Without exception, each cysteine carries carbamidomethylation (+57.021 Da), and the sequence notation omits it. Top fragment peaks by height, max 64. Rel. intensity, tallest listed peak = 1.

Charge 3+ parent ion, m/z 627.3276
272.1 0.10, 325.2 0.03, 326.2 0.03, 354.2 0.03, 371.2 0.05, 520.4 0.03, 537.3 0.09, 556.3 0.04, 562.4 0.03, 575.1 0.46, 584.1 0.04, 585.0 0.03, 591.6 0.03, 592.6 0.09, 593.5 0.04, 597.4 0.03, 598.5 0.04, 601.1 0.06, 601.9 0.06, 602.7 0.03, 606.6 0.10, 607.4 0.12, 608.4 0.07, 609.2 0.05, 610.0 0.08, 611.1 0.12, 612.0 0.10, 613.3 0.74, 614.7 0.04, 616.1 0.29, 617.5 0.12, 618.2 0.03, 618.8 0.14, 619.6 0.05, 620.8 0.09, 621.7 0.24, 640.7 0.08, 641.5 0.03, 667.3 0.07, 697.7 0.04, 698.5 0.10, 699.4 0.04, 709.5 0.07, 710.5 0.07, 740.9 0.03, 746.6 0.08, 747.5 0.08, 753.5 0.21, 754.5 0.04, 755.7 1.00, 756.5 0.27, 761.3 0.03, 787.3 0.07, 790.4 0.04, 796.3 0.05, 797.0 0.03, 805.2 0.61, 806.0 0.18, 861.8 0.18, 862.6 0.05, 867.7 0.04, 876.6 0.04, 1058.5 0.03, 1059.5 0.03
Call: [+43.0058]-DLVDDLKSELTGKFEK
Confidence: favoured, 80%
Alternatives: other (outside chance, 20%)
Assignments: 272.1 [b2], 371.2 [b3], 537.3 [y14^3], 575.1 [y15^3 or y10-18^2], 601.1 [b5], 621.7 [prec-18^3], 746.6 [y13-18^2], 755.7 [y13^2], 805.2 [y14^2], 861.8 [y15^2], 1058.5 [b9]

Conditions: This sample is of Mus musculus origin. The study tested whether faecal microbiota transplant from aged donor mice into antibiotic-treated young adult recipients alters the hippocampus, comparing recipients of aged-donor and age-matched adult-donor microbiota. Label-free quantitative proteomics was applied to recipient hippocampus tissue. Proteins were subjected to digestion with trypsin. The peptide ions were fragmented by CID; the mass spectrometer was Orbitrap Fusion ETD. Fragment m/z values are accurate only to about 0.5.